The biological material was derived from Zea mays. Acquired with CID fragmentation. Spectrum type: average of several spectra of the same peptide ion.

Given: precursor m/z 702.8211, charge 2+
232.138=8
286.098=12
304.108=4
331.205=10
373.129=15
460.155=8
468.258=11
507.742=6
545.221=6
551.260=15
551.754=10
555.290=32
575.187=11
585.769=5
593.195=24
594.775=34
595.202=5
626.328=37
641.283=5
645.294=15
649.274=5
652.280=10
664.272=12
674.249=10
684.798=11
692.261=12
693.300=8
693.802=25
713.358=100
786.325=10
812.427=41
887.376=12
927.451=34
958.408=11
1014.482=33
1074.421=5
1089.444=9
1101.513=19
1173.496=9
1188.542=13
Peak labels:
| m/z | ion |
|---|---|
| 232.14 | y2 |
| 331.21 | y3 |
| 468.26 | y4 |
| 555.29 | y5 |
| 626.33 | y6 |
| 713.36 | y7 |
| 812.43 | y8 |
| 927.45 | y9 |
| 1014.48 | y10 |
| 507.74 | y10^2 |
| 1101.51 | y11 |
| 551.26 | y11^2 |
| 1188.54 | y12 |
| 594.78 | y12^2 |
| 645.29 | y13^2 |
| 304.11 | b3 |
| 593.20 | b6 |
| 692.26 | b7 |
| 1074.42 | b11 |
| 1173.50 | b12 |
| 585.77 | y12-H2O^2 |
| 286.10 | b3-H2O |
| 373.13 | b4-H2O |
| 460.16 | b5-H2O |
| 575.19 | b6-H2O |
| 674.25 | b7-H2O |
| 664.27 | a7 |
| 693.80 | precursor-H2O^2 |
| 551.75 | y11^2 M+1 |
Candidate: DTSSSDVSASHVGR
Confidence: 99%
Runners-up: nothing close
Modified residues: none | Chemical formula: C54H89N19O25 | Calculated monoisotopic mass: 1403.6277 Da | Matched intensity: 86% | Stretches of unproven order: G13-R14